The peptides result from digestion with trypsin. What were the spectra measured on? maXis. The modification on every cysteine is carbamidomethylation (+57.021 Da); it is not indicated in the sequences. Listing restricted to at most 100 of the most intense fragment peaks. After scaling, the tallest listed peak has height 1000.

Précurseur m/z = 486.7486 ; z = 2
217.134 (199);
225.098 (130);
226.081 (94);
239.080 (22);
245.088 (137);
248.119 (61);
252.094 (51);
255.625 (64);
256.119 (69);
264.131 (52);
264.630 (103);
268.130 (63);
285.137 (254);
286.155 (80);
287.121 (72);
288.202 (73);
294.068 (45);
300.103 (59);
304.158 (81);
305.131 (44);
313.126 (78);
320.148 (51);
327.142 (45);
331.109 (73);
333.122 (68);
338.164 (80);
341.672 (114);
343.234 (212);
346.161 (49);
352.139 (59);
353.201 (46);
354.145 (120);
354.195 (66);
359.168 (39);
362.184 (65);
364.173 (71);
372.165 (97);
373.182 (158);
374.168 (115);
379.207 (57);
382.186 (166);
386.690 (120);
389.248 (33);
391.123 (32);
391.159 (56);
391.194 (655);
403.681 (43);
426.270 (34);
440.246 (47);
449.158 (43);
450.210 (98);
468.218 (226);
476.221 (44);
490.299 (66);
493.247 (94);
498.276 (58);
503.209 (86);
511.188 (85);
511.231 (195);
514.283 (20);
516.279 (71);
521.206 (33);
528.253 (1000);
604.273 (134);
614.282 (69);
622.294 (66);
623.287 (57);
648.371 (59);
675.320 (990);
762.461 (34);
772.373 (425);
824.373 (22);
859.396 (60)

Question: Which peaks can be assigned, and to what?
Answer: HS internal at 225.098; y4-H2O++ at 255.625; y4-NH3++ at 256.119; y4++ at 264.630; y2-H2O+ at 286.155; y2+ at 304.158; y5++ at 338.164; FHS internal at 372.165; y3-H2O+ at 373.182; y3-NH3+ at 374.168; PFH internal at 382.186; y6++ at 386.690; y3+ at 391.194; y4-NH3+ at 511.231; y4+ at 528.253; y5+ at 675.320; y6+ at 772.373; y7+ at 859.396

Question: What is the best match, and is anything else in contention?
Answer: LSPFHSER
Estimated confidence: 0.99
Not ruled out: none in contention

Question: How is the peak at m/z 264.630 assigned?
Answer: The signal at m/z 264.630 is annotated y4++: the last 4 residues (HSER), charge 2+.

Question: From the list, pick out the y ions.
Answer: y2, y3, y4, y5, y6 and y7.

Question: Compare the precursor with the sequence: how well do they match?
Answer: The theoretical value, m/z 486.7485, yields a relative error of +0.2 ppm.

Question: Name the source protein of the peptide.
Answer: 26S proteasome non-ATPase regulatory subunit 2 homolog A (RPN1A, Q9SIV2), residues 760 to 767.